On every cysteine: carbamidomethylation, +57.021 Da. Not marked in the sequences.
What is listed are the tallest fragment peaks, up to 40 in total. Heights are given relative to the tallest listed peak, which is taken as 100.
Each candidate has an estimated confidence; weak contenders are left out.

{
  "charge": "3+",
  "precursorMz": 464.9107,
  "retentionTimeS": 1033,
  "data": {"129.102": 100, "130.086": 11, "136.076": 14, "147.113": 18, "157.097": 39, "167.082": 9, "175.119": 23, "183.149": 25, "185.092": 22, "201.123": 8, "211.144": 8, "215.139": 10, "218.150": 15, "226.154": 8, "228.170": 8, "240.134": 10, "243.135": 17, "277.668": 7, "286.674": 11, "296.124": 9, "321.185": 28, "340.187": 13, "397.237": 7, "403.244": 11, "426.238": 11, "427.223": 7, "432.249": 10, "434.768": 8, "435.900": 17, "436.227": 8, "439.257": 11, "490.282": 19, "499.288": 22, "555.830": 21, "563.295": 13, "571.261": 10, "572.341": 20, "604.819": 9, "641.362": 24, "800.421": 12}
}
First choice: SPIEVKS(ph)PEKAK
Reliability: very strong
Not ruled out: n/a
PTMs: phosphorylation on S7; Formula: C58H102N15O22P; Theoretical neutral mass: 1391.7061 Da; Protein match: Neurofilament heavy polypeptide (Nefh, P19246); Protein's organism: Mus musculus; Observed mass: 1391.710 Da; Stretches of unproven order: I3-E4, V5-S7, P8-K10
Labelled peaks: y1-H2O (129.102); y1-NH3 (130.086); y1 (147.113); a2 (157.097); b2-H2O (167.082); PI-CO internal (183.149); b2 (185.092); y2-NH3 (201.123); PI internal (211.144); IE-CO internal (215.139); y2 (218.150); VK internal (228.170); IE internal (243.135); y5-H2O++ (277.668); y5++ (286.674); y6-H3PO4++ (321.185); PIE internal (340.187); PEKA internal (426.238); b4 (427.223); precursor-H3PO4+++ (432.249); y8-H3PO4++ (434.768); y11+++ (435.900); PIEV internal (439.257); y9-H3PO4++ (499.288); y10-H3PO4++ (555.830); y5 (572.341); y10++ (604.819); y6-H3PO4 (641.362)

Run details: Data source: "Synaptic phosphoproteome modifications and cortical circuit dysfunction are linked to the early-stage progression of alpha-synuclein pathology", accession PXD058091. Sample organism: Mus musculus. Sample conditions: strain: C57; material: sensorimotor cortex homogenate; treatment: monomeric alpha-synuclein (control); time: 3 months post-injection; extract: phosphopeptide enrichment (PolyMAC). The protease here was trypsin. The fragmentation method was HCD, and the measurements were made on Orbitrap Fusion Lumos.